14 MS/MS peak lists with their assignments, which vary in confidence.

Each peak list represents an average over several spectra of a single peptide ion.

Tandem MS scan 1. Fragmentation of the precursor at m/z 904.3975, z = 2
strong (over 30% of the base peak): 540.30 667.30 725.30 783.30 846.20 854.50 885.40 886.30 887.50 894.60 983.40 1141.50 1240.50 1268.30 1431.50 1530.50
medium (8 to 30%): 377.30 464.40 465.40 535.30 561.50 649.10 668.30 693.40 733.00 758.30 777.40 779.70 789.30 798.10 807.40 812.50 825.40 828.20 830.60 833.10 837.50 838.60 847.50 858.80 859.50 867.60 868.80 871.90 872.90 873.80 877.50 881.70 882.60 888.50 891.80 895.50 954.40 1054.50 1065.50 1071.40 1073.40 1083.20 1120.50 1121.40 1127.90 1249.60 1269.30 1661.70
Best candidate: DFSSMVSAEEGQYVMK - 0.99
Explained intensity: 39%
Organism: Rattus norvegicus
Peak annotations: 377.30 = y3 | 540.30 = y4 | 649.10 = b6-H2O | 667.30 = b6 | 725.30 = y6 | 807.40 = b8-H2O | 825.40 = b8 | 854.50 = y7 | 954.40 = b9 | 983.40 = y8 | 1054.50 = y9 | 1065.50 = b10-H2O | 1083.20 = b10 | 1141.50 = y10 | 1240.50 = y11 | 1268.30 = b12 | 1269.30 = b12 isotope | 1431.50 = b13 | 1530.50 = b14 | 1661.70 = b15

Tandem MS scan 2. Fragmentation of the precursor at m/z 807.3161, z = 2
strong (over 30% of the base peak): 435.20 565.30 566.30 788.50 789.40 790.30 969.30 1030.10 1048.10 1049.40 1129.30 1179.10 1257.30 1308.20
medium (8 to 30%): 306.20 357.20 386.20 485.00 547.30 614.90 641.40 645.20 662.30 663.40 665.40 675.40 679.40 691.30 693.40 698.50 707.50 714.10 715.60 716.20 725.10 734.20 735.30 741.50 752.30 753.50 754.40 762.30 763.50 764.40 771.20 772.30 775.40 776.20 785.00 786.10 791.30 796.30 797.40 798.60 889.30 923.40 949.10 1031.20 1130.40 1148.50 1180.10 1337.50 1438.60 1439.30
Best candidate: C(+39.99)IEVC(+57.02)C(+57.02)GSVMEMR - 0.99
Explained intensity: 41%
Organism: Rattus norvegicus
Peak annotations: 306.20 = y2 | 386.20 = b3 | 435.20 = y3 | 485.00 = b4 | 565.30 = y9(2+) | 566.30 = y4 | 614.90 = y10(2+) | 645.20 = b5 | 665.40 = y5 | 679.40 = y11(2+) | 734.20 = y6-H2O | 752.30 = y6 | 949.10 = b8 | 969.30 = y8 | 1048.10 = b9 | 1129.30 = y9 | 1130.40 = y9 isotope | 1179.10 = b10 | 1180.10 = b10 isotope | 1308.20 = b11 | 1439.30 = b12

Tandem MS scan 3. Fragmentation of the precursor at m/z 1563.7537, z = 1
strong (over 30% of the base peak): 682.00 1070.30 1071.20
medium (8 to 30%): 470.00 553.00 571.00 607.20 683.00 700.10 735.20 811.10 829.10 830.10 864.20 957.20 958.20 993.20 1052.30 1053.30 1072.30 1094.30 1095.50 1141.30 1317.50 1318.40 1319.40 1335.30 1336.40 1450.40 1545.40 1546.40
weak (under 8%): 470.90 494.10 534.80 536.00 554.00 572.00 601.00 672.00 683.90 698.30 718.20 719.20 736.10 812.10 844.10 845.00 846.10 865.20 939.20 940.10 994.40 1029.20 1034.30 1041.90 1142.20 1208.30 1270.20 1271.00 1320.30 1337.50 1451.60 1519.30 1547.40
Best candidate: (+42.01)-ADQLTEEQIAEFK - 0.99
Explained intensity: 69%
Peak annotations: 470.00 = b4 | 470.90 = b4 isotope | 571.00 = b5 | 572.00 = b5 isotope | 607.20 = y5 | 682.00 = b6-H2O | 683.00 = b6-H2O isotope | 700.10 = b6 | 735.20 = y6 | 736.10 = y6 isotope | 811.10 = b7-H2O | 812.10 = b7-H2O isotope | 829.10 = b7 | 830.10 = b7 isotope | 864.20 = y7 | 865.20 = y7 isotope | 939.20 = b8-H2O | 940.10 = b8-H2O isotope | 957.20 = b8 | 993.20 = y8 | 1052.30 = b9-H2O | 1053.30 = b9-H2O isotope | 1070.30 = b9 | 1071.20 = b9 isotope | 1094.30 = y9 | 1095.50 = y9 isotope | 1141.30 = b10 | 1142.20 = b10 isotope | 1317.50 = y11-H2O | 1318.40 = y11-NH3 | 1319.40 = y11-NH3 isotope | 1450.40 = y12 | 1451.60 = y12 isotope

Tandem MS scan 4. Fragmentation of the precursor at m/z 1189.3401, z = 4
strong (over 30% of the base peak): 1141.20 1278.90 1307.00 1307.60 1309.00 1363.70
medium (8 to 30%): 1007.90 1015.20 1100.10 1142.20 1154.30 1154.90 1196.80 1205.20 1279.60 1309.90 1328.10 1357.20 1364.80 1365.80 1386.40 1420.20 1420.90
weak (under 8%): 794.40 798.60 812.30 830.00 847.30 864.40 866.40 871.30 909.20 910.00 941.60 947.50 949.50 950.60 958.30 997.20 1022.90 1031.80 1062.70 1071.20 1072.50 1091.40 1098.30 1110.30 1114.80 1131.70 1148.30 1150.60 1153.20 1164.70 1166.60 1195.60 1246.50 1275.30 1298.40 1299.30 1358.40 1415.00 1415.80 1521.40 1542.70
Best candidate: EATPLSSSGPPAADLM(+15.99)SSSLLIGM(+15.99)QPSTLVASAEQEVSGHAAVTTPTK - 0.90
Explained intensity: 50%
Organism: Rattus norvegicus
Peak annotations: 1015.20 = b21(2+) | 1100.10 = b23(2+) | 1141.20 = y23(2+) | 1150.60 = y12-H2O | 1166.60 = b13 | 1205.20 = y24(2+) | 1278.90 = y25(2+) | 1279.60 = y13-H2O | 1307.60 = y26(2+) | 1309.00 = y39(3+) | 1328.10 = y40(3+) | 1357.20 = y41(3+) | 1363.70 = y27(2+) | 1386.40 = y42(3+) | 1420.20 = y28(2+)

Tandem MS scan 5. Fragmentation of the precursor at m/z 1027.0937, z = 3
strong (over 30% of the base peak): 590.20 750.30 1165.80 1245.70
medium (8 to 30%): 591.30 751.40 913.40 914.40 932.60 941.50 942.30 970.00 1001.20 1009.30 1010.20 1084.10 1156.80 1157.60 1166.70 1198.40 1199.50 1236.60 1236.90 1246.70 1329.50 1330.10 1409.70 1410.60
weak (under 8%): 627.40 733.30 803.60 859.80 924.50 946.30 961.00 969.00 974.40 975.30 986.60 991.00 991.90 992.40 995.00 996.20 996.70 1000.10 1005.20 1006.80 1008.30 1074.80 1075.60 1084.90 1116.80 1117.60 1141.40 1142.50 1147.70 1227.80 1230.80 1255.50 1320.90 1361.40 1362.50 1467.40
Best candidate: DAVDGKDSEEAEETELYGDLYC(+57.02)PAC(+57.02)DK - 0.90
Explained intensity: 56%
Peak annotations: 590.20 = y5 | 591.30 = y5 isotope | 733.30 = y6-NH3 | 750.30 = y6 | 751.40 = y6 isotope | 803.60 = b15(2+) | 859.80 = b16(2+) | 913.40 = y7 | 914.40 = y7 isotope | 941.50 = b17(2+) | 970.00 = b18(2+) | 1084.10 = b20(2+) | 1117.60 = b11 | 1141.40 = y9 | 1142.50 = y9 isotope | 1165.80 = b21(2+) | 1198.40 = y10 | 1199.50 = y10 isotope | 1236.60 = b22-H2O(2+) | 1245.70 = b22(2+) | 1329.50 = b24(2+) | 1409.70 = b25(2+)

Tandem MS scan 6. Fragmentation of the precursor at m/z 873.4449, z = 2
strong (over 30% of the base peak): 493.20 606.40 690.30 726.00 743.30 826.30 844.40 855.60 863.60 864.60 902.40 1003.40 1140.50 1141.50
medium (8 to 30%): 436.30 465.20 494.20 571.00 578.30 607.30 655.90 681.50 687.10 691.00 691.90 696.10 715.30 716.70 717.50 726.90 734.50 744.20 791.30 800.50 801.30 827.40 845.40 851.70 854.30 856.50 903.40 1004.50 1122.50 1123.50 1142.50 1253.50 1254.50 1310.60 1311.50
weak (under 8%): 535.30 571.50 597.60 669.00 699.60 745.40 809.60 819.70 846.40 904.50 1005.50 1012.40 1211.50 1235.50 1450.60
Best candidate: C(+39.99)IVHIHTPAGAAVSAMK - 0.99
Explained intensity: 69%
Organism: Rattus norvegicus
Peak annotations: 436.30 = y4 | 465.20 = a4 | 493.20 = b4 | 494.20 = b4 isotope | 535.30 = y5 | 571.00 = y12(2+) or b11(2+) | 578.30 = a5 | 606.40 = y6 or b12(2+) | 655.90 = b13(2+) | 696.10 = y14(2+) | 715.30 = a6 | 743.30 = b6 | 744.20 = b6 isotope | 800.50 = b16(2+) | 826.30 = b7-H2O | 827.40 = b7-H2O isotope | 844.40 = b7 | 845.40 = b7 isotope | 864.60 = p-H2O(2+) | 902.40 = y10 | 903.40 = y10 isotope | 1003.40 = y11 | 1004.50 = y11 isotope | 1012.40 = b9 | 1122.50 = b11-H2O or y12-H2O | 1140.50 = y12 | 1141.50 = y12 isotope | 1211.50 = b12 | 1235.50 = y13-H2O | 1253.50 = y13 | 1254.50 = y13 isotope | 1310.60 = b13 | 1311.50 = b13 isotope | 1450.60 = b15-H2O

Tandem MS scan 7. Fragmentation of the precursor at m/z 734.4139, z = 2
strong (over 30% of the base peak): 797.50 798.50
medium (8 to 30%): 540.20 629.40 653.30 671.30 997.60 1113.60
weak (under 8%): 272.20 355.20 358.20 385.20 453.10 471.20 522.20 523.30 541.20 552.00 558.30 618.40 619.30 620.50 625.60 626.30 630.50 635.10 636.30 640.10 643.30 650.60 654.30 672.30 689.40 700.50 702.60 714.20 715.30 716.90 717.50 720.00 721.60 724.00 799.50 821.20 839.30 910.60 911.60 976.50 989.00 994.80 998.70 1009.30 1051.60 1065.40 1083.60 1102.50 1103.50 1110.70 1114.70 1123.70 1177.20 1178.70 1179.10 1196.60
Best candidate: EVEISLPAPFLPR - 0.99
Explained intensity: 72%
Peak annotations: 272.20 = y2 | 358.20 = b3 | 385.20 = y3 | 540.20 = b5-H2O | 541.20 = b5-H2O isotope | 558.30 = b5 | 629.40 = y5 | 630.50 = y5 isotope | 653.30 = b6-H2O | 654.30 = b6-H2O isotope | 671.30 = b6 | 672.30 = b6 isotope | 700.50 = y6 | 797.50 = y7 | 798.50 = y7 isotope | 910.60 = y8 | 911.60 = y8 isotope | 997.60 = y9 | 998.70 = y9 isotope | 1083.60 = b10 | 1110.70 = y10 | 1178.70 = b11-H2O | 1196.60 = b11

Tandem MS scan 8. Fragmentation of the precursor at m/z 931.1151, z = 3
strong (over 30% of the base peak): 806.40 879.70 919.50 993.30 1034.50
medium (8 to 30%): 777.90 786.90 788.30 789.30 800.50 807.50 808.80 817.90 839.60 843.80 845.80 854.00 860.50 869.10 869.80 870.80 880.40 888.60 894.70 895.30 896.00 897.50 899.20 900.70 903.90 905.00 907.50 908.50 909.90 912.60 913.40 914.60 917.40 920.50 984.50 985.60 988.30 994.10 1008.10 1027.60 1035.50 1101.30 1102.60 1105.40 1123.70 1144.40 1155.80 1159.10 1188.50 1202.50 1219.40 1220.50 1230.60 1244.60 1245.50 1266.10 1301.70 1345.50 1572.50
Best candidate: E(-18.01)VEEIDKYLEDQVNADLPYEIER - 0.99
Explained intensity: 41%
Organism: Rattus norvegicus
Peak annotations: 786.90 = b13(2+) | 806.40 = y6 | 807.50 = y6 isotope | 843.80 = b14(2+) | 845.80 = y14(2+) | 879.70 = b15(2+) | 919.50 = y7 | 920.50 = y7 isotope | 993.30 = b17(2+) | 1034.50 = y8 | 1035.50 = y8 isotope | 1105.40 = y9 or y18(2+) | 1123.70 = b19(2+) | 1188.50 = b20(2+) | 1230.60 = b10 | 1244.60 = b21(2+)

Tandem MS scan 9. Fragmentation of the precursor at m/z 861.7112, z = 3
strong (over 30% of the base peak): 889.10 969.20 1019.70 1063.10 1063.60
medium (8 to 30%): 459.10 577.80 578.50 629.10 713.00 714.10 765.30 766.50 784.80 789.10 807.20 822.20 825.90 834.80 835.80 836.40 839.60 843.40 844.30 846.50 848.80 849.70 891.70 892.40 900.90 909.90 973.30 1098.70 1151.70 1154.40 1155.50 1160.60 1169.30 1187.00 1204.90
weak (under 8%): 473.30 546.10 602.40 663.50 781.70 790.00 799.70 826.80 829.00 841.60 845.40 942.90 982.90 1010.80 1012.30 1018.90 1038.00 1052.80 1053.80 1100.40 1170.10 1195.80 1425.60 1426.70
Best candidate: E(-18.01)EFASTC(+57.02)PDDEEIELAYEQVAR - 0.90
Explained intensity: 47%
Organism: Rattus norvegicus
Peak annotations: 459.10 = b4 | 473.30 = y4 | 546.10 = b5 | 602.40 = y5 | 765.30 = y6 | 807.20 = b7 | 836.40 = y7 | 889.10 = y15(2+) | 900.90 = b16-H2O(2+) | 909.90 = b16(2+) | 969.20 = y16(2+) | 1019.70 = y17(2+) | 1063.10 = y18(2+) | 1098.70 = y19(2+) | 1160.60 = b20-H2O(2+) | 1169.30 = b20(2+) | 1204.90 = b21(2+)

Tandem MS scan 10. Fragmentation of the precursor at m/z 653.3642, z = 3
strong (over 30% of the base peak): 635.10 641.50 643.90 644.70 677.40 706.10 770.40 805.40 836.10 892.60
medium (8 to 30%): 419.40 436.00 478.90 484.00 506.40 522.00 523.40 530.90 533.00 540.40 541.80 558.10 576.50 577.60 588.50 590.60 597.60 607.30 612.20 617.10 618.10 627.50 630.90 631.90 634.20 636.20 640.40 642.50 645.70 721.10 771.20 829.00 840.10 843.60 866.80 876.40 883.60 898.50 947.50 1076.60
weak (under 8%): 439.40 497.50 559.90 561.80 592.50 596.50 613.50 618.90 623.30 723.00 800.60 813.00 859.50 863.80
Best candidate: EVTVKDLLSPASIWLMR - 0.90
Explained intensity: 31%
Organism: Rattus norvegicus
Peak annotations: 419.40 = y3 | 530.90 = y9(2+) | 541.80 = b10(2+) | 577.60 = b11(2+) or y15(3+) | 643.90 = y11(2+) | 677.40 = b13(2+) | 770.40 = b14(2+) | 805.40 = y6 | 859.50 = y7-NH3 | 876.40 = y7 | 892.60 = b16(2+) | 898.50 = b8

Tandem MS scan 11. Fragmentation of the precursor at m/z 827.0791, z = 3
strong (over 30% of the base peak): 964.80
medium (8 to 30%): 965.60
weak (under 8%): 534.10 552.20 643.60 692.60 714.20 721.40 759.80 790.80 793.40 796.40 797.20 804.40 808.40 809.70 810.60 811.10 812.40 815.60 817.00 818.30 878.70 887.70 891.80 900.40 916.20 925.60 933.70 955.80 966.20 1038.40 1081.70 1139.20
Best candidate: AMDSFPGPPTHWLFGHALEIQK - 0.90
Explained intensity: 71%
Organism: Rattus norvegicus
Peak annotations: 534.10 = b5-H2O | 552.20 = b5 | 643.60 = y17(3+) | 759.80 = y20(3+) | 887.70 = y15(2+) | 916.20 = y16(2+) | 964.80 = y17(2+) | 1081.70 = y19(2+) | 1139.20 = y20(2+)

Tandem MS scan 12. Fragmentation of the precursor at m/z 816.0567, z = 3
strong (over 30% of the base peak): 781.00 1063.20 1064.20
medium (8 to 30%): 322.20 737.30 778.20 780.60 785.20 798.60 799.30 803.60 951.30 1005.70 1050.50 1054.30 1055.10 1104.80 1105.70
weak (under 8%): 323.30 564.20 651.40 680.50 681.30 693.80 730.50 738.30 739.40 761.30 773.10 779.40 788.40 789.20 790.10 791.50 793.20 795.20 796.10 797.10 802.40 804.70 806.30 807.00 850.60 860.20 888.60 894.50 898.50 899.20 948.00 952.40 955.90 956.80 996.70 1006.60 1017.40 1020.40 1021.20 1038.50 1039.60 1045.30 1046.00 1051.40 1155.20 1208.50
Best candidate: DYEKDKVC(+57.02)QELSTLGKDDFR - 0.99
Explained intensity: 39%
Organism: Rattus norvegicus
Peak annotations: 322.20 = y2 | 651.40 = b5 | 737.30 = y6 | 738.30 = y6 isotope | 761.30 = b6-H2O | 785.20 = y13(2+) | 799.30 = b13(2+) | 898.50 = y15(2+) | 951.30 = y8 | 952.40 = y8 isotope | 955.90 = y16(2+) | 1005.70 = b17(2+) | 1054.30 = b18-H2O(2+) or b18-NH3(2+) | 1063.20 = b18(2+)

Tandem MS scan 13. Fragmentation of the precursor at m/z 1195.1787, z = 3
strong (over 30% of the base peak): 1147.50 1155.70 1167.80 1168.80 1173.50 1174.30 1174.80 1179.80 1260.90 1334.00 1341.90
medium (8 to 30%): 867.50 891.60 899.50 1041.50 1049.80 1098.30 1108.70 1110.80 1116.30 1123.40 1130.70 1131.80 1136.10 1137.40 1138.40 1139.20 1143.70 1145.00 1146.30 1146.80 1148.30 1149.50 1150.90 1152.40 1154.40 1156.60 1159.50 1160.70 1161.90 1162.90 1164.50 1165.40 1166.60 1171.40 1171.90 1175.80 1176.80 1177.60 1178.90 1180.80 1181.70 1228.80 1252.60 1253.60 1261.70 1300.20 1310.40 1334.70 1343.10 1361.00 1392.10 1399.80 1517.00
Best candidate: EMM(+15.99)C(+57.02)FSDYPIPDHYPNFMHNSQVLEYFR - 0.40; alternatively EM(+15.99)MC(+57.02)FSDYPIPDHYPNFMHNSQVLEYFR - 0.35; alternatively EMMC(+57.02)FSDYPIPDHYPNFM(+15.99)HNSQVLEYFR - 0.10
Organism: Rattus norvegicus
Peak annotations under the best match: 891.60 = y14(2+) | 1041.50 = y8 or y16(2+) | 1147.50 = y18(2+) | 1155.70 = y9 | 1156.60 = y9 isotope | 1252.60 = y20(2+) | 1334.00 = y21(2+)

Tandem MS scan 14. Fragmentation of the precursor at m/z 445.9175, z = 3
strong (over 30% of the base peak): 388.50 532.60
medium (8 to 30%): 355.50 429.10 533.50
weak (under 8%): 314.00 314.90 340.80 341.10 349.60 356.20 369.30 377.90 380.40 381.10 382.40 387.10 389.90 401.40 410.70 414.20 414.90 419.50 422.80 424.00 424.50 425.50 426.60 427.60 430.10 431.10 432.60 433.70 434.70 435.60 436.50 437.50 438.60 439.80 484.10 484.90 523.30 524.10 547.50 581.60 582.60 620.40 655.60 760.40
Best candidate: GDVPTERPPVLR - 0.98
Explained intensity: 58%
Peak annotations: 355.50 = y9(3+) | 388.50 = y10(3+) | 433.70 = y7(2+) | 532.60 = y9(2+)

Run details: In terms of species, the sample is from Rattus norvegicus. Note that fragmentation was by CID. Fragments were measured at unit resolution, so match them within 0.5 m/z.